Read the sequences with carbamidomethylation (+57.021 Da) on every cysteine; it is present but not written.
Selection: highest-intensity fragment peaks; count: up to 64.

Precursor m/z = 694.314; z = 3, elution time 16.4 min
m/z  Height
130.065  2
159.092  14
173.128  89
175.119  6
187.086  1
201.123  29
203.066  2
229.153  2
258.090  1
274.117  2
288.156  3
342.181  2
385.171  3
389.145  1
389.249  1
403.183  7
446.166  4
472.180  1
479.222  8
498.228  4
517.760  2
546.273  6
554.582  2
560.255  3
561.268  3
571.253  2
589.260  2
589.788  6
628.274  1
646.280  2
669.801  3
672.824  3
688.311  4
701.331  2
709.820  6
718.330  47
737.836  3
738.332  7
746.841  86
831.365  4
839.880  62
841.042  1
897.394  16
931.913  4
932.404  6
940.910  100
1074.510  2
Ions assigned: 159.092 = imm W | 173.128 = a2+ | 175.119 = y1+ | 201.123 = b2+ | 203.066 = int. SD | 258.090 = int. PC | 288.156 = b3+ | 385.171 = b4-H2O+ | 389.145 = int. SDW | 389.249 = y3+ | 403.183 = b4+ | 446.166 = int. SDWG | 517.760 = y9++ | 546.273 = y10++ | 561.268 = a5+ | 571.253 = b5-H2O+ | 589.260 = b5+ | 589.788 = y11++ | 628.274 = b6-H2O+ | 646.280 = b6+ | 669.801 = y12++ | 688.311 = prec-H2O+++ | 709.820 = y13-NH3++ | 718.330 = y13++ | 737.836 = y14-H2O++ | 738.332 = y14-NH3++ | 746.841 = y14++ | 831.365 = y15-NH3++ | 839.880 = y15++ | 897.394 = y16++ | 932.404 = y17-NH3++ | 940.910 = y17++ | 1074.510 = y10-NH3+
Best candidate: TVSDWGPCSGSCGQGRTIR [0.99]
Molecular formula: C83H133N29O30S2 | Theoretical neutral mass: 2079.9215 Da | Cleavages seen: 11 of 18 | Termini: one end was not made by the enzyme

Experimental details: Organism(s): Mus musculus. Recorded for this sample: strain: HEK293T (expression host); material: purified recombinant ADAMTSL2-Myc-6xHis protein. Proteins were subjected to digestion with chymotrypsin. Instrument: Q Exactive; fragmentation: HCD.